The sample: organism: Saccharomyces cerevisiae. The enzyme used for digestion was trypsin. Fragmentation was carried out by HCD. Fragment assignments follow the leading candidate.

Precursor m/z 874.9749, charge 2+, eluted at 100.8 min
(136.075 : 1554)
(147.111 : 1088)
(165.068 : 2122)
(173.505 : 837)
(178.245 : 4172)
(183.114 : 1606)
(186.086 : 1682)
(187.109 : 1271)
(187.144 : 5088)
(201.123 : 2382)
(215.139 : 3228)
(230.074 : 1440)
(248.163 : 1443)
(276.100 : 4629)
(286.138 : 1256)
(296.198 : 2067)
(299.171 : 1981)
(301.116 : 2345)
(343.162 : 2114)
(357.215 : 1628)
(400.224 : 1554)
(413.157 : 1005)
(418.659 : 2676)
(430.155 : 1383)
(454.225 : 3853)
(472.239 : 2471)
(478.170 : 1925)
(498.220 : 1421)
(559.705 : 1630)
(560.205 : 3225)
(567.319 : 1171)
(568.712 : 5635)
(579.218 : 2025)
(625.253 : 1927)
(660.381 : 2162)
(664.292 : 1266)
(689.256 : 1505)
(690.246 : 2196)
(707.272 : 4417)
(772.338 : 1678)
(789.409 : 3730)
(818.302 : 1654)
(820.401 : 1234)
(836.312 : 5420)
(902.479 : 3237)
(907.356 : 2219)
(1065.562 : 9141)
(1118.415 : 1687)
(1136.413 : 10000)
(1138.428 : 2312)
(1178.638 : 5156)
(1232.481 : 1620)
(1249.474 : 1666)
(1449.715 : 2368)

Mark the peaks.
147.111 y1 +K, 789.409 y8, 902.479 y9 +I, 1065.562 y10 +Y, 1178.638 y11 +I, 187.109 b2 +VS, 357.215 b4 +IG, 472.239 b5 +D, 454.225 b5-H2O, 286.138 int(IGD), 136.075 imm(Y)

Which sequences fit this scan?
#1 VSIGDVIYIEANTGAVK, probability 0.99

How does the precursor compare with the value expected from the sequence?
Against the calculated m/z of 874.9751, the error is -0.2 ppm.

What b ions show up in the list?
b2, b4 and b5.

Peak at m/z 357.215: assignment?
m/z 357.215, ion b4, the first 4 residues (VSIG), charge 1+.